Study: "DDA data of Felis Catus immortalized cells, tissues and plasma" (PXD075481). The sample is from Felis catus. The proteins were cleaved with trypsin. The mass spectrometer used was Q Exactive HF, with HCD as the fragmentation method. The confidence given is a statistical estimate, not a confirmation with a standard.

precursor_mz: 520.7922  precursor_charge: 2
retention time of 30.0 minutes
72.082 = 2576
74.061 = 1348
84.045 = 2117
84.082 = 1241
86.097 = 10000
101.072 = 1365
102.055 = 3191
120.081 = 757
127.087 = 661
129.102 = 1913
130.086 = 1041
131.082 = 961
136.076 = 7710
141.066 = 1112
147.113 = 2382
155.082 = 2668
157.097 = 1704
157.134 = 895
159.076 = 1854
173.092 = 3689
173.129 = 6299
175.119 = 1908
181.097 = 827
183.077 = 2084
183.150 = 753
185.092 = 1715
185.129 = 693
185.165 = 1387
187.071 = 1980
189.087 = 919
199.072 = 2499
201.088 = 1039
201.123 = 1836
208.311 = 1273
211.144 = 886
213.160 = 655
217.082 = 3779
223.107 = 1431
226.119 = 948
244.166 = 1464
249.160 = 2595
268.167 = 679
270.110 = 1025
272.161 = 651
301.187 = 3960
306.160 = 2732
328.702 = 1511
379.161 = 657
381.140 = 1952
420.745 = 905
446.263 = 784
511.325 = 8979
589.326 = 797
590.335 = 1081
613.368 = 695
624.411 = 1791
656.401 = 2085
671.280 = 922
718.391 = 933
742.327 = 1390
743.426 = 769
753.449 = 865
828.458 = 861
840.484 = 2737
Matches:
1. TVPSPLVEAK 0.90
Modifications: none
Mass error: -20.7 ppm
Explained intensity: 34%
Observed mass: 1039.570 Da
Order not fixed by the main ion series: T1-V2, P5-L6, V7-A9
Fragment matches:
y1: 147.11
y4: 446.26
y6: 656.40
y6^2+: 328.70
y7: 743.43
y8: 840.48
y8^2+: 420.75
b2: 201.12
y1-H2O: 129.10
y1-NH3: 130.09
a1: 74.06
a2: 173.13
imm. V: 72.08
imm. E-H2O: 84.05
imm. K-NH3: 84.08
imm. L/I: 86.10
imm. E: 102.06